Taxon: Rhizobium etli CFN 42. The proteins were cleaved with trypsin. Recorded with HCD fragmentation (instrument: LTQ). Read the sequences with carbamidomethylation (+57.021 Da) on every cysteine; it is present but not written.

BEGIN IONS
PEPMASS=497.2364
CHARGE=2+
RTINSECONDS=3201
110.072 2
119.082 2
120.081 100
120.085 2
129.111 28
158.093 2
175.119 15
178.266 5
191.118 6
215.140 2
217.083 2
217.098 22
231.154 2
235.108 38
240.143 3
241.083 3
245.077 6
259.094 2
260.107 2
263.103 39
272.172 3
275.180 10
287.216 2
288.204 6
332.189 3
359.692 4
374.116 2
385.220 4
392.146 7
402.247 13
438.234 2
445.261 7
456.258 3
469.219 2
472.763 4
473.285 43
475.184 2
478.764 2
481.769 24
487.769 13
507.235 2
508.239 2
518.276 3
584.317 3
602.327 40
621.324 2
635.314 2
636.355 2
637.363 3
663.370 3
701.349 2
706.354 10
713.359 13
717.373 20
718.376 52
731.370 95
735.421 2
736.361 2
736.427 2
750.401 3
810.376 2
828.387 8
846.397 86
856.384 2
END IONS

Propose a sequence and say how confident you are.
1. FDEEANIR [99%]

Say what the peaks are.
120.081 -> imm F, 158.093 -> y1-17, 175.119 -> y1, 217.083 -> int. DE-28, 235.108 -> a2, 241.083 -> int. EE-18, 245.077 -> int. DE, 259.094 -> int. EE, 263.103 -> b2, 288.204 -> y2, 385.220 -> y3-17, 392.146 -> b3, 402.247 -> y3, 456.258 -> y4-17, 473.285 -> y4, 584.317 -> y5-18, 602.327 -> y5, 713.359 -> y6-18, 731.370 -> y6, 828.387 -> y7-18, 846.397 -> y7

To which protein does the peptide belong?
Polyphosphate kinase (ppk, Q2KA42), residues 425 to 432.